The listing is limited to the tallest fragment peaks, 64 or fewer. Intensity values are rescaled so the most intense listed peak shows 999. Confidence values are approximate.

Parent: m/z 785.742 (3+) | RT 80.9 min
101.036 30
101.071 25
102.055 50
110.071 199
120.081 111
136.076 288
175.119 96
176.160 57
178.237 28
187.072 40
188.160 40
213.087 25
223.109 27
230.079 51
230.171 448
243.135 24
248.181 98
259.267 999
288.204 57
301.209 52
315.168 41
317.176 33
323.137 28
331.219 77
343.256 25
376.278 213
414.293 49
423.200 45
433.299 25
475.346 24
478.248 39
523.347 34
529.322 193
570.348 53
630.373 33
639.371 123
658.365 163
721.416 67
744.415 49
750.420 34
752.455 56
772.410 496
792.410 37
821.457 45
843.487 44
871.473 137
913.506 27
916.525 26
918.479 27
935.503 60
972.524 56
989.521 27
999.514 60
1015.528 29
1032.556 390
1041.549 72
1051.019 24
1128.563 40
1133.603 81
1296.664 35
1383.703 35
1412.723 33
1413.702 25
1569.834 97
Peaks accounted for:
175.12	y1
288.20	y2
750.42	y6
821.46	y7
935.50	y8
1032.56	y9
1133.60	y10
1296.66	y11
1383.70	y12
792.41	y14++
301.21	b1
414.29	b2
529.32	b3
658.37	b4
772.41	b5
871.47	b6
972.52	b7
918.48	y8-NH3
1015.53	y9-NH3
1041.55	b8-H2O
630.37	a4
744.42	a5
843.49	a6
243.14	internal LE
315.17	internal NVT
102.06	immonium E
136.08	immonium Y
230.17	intact tag
Candidate: [TMT6plex]-AIDENVTSYTPNAGYLELR, probability 99%
Molecular formula: C101[13C]4H164N25[15N]O35 | Calculated monoisotopic mass: 2354.1957 Da | Share of listed intensity explained: 52% | Cleavages seen: 15 of 18 | Protein: Probable N-acetyl-LL-diaminopimelate aminotransferase (dapX, P16524) | Location: 53-71 | Organism: Bacillus subtilis | Observed mass: 2354.204 Da

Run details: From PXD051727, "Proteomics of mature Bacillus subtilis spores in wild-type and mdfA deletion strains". The sample was obtained from Bacillus subtilis PY79. Conditions of this sample: strain: PY79; material: mature spores; extract: high pH reversed-phase peptide fraction; fraction: 3. Protein cleavage by trypsin. Mass spectrometer used: Orbitrap Fusion.